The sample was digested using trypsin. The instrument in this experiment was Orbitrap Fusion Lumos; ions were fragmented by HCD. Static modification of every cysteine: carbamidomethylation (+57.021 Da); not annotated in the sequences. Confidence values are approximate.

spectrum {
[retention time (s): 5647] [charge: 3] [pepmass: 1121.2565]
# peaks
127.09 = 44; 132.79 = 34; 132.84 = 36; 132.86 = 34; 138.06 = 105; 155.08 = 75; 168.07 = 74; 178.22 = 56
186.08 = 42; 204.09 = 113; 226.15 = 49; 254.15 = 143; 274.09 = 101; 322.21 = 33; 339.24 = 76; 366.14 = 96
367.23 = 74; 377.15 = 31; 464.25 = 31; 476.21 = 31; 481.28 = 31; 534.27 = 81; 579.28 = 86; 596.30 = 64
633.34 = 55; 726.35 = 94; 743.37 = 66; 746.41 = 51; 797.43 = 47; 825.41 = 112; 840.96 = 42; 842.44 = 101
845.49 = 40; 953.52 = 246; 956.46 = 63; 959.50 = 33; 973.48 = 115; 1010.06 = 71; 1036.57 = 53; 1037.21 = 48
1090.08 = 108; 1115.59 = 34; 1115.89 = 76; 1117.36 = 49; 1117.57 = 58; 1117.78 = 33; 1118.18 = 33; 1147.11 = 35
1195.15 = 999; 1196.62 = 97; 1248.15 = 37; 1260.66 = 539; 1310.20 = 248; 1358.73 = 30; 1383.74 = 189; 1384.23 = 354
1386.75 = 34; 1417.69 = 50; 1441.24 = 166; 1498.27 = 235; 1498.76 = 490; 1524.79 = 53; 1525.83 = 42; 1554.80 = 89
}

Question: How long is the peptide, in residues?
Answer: The peptide is 31 residues long.

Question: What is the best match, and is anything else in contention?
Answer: GPVLNDFVMPICLPQRPPEEGAVVIVSGWGK
Estimated confidence: very strong

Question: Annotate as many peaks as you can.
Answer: a2 at 127.09, b2 at 155.08, a3 at 226.15, b3 at 254.15, a4 at 339.24, b4 at 367.23, NDF internal at 377.15, b5-NH3 at 464.25, NDFV internal at 476.21, b5 at 481.28, y5 at 534.27, b6-NH3 at 579.28, b6 at 596.30, y6 at 633.34, b7-NH3 at 726.35, b7 at 743.37, y7 at 746.41, b8-NH3 at 825.41, y16^2+ at 840.96, b8 at 842.44, y8 at 845.49, y18^2+ at 953.52, b9-NH3 at 956.46, b17-NH3^2+ at 959.50, b9 at 973.48, y19^2+ at 1010.06, y20^2+ at 1090.08, precursor-NH3^3+ at 1115.59, y22^2+ at 1195.15, y23^2+ at 1260.66, y24^2+ at 1310.20, y25^2+ at 1383.74, y26^2+ at 1441.24, y27^2+ at 1498.27, y27^2+ iso1 at 1498.76, y15 at 1524.79, y28^2+ at 1554.80

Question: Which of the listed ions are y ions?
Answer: y5, y6, y7, y8, y15, y16, y18, y19, y20, y22, y23, y24, y25, y26, y27 and y28.